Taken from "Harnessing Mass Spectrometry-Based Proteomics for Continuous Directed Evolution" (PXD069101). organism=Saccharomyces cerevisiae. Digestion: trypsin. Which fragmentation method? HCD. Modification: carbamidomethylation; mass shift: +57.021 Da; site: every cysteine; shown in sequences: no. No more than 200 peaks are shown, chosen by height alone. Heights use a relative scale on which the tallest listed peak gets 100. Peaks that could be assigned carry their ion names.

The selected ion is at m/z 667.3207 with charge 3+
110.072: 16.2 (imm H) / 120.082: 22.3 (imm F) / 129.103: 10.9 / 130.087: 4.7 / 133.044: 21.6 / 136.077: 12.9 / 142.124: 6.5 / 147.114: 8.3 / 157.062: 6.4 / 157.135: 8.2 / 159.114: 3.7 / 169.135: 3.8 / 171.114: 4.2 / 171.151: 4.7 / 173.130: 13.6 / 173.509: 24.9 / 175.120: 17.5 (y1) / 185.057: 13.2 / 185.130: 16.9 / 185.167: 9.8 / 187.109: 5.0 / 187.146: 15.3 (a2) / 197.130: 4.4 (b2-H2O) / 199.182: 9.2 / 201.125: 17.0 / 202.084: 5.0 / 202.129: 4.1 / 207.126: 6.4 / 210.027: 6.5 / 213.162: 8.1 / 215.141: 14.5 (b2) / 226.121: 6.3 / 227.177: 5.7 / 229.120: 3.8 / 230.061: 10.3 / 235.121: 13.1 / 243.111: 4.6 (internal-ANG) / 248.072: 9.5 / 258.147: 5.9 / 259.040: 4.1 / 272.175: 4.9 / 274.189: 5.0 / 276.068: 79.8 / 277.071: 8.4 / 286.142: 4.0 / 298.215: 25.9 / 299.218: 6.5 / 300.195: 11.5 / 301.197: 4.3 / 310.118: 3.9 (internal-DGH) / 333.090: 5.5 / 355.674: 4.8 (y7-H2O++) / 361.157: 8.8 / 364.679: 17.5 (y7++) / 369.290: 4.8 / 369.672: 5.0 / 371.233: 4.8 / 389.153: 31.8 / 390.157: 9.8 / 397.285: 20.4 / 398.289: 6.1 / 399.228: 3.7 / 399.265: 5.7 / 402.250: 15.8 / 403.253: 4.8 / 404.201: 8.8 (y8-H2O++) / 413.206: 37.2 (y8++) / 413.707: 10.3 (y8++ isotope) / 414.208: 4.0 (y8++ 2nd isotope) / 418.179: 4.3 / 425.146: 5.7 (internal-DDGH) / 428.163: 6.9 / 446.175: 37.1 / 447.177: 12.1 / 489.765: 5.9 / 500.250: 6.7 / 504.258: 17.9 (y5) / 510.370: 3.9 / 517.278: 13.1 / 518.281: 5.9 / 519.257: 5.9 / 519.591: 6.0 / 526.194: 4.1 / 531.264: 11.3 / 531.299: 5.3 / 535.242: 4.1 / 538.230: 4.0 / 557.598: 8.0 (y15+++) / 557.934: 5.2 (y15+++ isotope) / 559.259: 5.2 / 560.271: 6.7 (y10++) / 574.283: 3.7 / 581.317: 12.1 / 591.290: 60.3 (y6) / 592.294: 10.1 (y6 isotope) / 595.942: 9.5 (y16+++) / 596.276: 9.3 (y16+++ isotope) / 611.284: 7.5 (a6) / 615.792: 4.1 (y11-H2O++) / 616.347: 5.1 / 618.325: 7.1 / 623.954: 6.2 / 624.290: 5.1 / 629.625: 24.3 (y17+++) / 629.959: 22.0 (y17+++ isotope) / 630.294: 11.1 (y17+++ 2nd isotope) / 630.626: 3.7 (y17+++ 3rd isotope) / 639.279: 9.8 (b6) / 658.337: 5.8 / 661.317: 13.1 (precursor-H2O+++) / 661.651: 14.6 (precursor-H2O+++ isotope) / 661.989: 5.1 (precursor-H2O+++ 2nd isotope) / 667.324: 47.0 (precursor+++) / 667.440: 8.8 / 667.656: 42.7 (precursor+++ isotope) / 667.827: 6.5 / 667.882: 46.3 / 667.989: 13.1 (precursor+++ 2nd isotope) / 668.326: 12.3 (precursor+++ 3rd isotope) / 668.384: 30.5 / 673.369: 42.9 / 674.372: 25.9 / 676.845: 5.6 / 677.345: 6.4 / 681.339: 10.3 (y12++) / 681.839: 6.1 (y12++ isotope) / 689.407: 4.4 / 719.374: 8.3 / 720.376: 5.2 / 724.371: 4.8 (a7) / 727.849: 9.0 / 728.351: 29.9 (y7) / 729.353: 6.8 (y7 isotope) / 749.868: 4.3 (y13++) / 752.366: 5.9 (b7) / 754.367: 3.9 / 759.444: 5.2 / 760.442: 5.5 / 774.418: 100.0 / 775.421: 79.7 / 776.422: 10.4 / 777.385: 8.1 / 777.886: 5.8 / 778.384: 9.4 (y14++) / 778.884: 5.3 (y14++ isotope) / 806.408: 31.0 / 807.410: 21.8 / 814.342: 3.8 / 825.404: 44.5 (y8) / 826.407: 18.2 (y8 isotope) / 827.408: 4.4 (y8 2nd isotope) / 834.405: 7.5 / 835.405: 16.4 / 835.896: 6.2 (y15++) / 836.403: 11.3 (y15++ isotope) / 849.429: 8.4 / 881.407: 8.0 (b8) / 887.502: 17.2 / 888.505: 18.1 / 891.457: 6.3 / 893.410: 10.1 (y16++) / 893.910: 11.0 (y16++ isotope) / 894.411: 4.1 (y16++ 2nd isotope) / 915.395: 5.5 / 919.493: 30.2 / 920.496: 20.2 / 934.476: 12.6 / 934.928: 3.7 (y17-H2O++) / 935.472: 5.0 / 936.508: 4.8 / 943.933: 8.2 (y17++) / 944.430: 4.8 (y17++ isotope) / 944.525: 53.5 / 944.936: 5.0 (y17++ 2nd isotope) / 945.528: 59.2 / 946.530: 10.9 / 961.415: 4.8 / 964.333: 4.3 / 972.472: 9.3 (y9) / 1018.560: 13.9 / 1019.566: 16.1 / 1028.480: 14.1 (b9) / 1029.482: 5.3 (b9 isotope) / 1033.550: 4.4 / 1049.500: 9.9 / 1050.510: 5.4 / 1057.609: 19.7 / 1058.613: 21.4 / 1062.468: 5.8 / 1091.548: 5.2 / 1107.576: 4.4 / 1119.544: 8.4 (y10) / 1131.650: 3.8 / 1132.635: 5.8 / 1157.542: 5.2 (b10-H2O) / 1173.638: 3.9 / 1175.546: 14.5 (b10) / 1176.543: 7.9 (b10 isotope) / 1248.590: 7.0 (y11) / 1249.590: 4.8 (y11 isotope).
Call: LTDDGHLEFFPHSSANGR
Confidence in the match: 0.99
Formula: C87H126N26O29
Calculated mass: 1998.9184 Da
Share of listed intensity explained: 34%
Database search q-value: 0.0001
Source protein: Eukaryotic translation initiation factor 4E (CDC33, P07260)